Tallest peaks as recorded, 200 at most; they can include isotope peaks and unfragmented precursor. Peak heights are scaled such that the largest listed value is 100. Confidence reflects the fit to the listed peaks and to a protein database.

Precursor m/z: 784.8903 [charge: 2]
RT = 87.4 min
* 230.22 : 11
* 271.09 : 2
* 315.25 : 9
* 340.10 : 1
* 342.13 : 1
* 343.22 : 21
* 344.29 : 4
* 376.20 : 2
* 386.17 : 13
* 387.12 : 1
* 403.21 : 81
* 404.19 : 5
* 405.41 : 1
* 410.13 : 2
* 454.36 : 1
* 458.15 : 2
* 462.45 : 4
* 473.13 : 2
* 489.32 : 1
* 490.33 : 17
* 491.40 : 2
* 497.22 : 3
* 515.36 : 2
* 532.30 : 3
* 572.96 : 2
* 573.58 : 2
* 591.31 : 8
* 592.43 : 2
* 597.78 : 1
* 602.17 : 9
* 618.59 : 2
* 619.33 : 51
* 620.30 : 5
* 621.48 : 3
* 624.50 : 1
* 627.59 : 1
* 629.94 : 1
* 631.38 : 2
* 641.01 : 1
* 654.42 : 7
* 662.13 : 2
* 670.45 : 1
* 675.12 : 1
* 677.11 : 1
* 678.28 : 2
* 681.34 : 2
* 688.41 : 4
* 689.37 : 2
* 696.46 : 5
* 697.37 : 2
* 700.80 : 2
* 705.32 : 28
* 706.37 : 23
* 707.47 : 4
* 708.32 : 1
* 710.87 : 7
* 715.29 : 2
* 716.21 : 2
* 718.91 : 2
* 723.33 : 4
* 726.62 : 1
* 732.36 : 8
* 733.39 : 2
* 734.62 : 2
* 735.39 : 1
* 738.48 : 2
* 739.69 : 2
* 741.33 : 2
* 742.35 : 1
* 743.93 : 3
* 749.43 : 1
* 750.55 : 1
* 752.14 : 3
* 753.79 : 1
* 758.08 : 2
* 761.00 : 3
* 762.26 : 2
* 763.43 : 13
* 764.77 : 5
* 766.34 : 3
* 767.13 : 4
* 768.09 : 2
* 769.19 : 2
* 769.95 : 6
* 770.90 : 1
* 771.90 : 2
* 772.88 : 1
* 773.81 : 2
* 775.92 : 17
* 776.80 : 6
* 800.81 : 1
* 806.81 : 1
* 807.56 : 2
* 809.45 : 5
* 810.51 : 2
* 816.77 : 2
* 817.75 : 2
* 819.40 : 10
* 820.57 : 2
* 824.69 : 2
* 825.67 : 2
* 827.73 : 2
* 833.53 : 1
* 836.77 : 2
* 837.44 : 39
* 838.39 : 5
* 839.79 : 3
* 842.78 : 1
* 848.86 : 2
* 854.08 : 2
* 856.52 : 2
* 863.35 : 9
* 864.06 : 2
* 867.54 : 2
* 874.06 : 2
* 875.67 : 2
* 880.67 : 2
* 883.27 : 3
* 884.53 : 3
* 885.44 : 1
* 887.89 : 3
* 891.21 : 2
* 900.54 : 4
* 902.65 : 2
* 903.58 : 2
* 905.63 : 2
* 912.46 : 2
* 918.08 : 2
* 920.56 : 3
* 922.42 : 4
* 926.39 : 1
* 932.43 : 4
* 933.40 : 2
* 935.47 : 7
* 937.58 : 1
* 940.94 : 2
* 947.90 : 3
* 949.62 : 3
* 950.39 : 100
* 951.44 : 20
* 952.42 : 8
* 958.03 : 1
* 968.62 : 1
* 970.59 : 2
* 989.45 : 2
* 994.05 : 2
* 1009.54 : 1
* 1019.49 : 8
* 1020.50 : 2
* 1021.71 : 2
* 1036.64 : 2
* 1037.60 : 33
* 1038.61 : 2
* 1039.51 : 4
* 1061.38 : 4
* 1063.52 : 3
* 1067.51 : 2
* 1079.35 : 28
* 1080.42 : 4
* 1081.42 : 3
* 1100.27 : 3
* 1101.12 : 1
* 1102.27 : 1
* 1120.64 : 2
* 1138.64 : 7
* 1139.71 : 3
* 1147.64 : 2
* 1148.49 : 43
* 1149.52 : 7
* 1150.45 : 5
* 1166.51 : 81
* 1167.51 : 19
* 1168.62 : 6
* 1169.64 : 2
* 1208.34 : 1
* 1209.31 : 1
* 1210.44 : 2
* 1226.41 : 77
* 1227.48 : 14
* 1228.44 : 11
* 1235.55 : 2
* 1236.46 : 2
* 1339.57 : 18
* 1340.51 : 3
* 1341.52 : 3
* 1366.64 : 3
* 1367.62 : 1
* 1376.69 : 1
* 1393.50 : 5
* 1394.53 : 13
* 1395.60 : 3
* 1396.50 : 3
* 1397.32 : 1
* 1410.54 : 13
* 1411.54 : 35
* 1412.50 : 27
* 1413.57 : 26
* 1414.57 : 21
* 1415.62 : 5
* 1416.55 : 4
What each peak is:
a(1)	315.25
b(1)	343.22
y(2)-NH3	386.17
y(2)-NH3 M+1	387.12
y(2)	403.21
y(2) M+1	404.19
a(2)	462.45
b(2)	490.33
b(2) M+1	491.40
y(3)	532.30
a(3)	591.31
y(4)-NH3	602.17
b(3) or y(4)	619.33
b(4)-H2O	688.41
b(4)-H2O M+1	689.37
y(5)-NH3	715.29
y(5)	732.36
y(5) M+1	733.39
parent-H2O²⁺	775.92
b(5)-H2O	819.40
b(5)-H2O M+1	820.57
b(5)	837.44
b(5) M+1	838.39
y(6)	863.35
y(7)	950.39
y(7) M+1	951.44
b(7)-H2O	1019.49
b(7)-H2O M+1	1020.50
b(7)	1037.60
b(7) M+1	1038.61
y(8)-H2O	1061.38
y(8)	1079.35
y(8) M+1	1080.42
b(8)-H2O	1148.49
b(8)-H2O M+1	1149.52
b(8)	1166.51
b(8) M+1	1167.51
y(9)	1226.41
y(9) M+1	1227.48
b(9)	1394.53
b(9) M+1	1395.60
Candidates, best first:
#1 (+229.16)-LFESMLSEC(+125.05)R	0.99
Modifications: a TMT 6/10/11-plex tag on the N-terminus and N-ethylmaleimide on C9 | Elemental formula: C65[13C]4H110N15[15N]O21S2 | Calculated monoisotopic mass: 1567.7577 Da | Mass error: +5.3 ppm | Share of listed intensity explained: 57% | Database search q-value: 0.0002 | Taxon: Mus musculus | Measured neutral mass: 1567.766 Da | Residues whose order the peaks leave open: L6-S7

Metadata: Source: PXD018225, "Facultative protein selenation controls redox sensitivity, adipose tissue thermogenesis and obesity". Species of origin: Mus musculus. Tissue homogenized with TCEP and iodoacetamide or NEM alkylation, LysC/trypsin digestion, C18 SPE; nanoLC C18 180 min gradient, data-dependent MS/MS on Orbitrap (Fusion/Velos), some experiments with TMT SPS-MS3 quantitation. Protein cleavage by trypsin. Note that the data were acquired on LTQ Orbitrap Velos with CID fragmentation. Fragment m/z values are accurate only to about 0.5.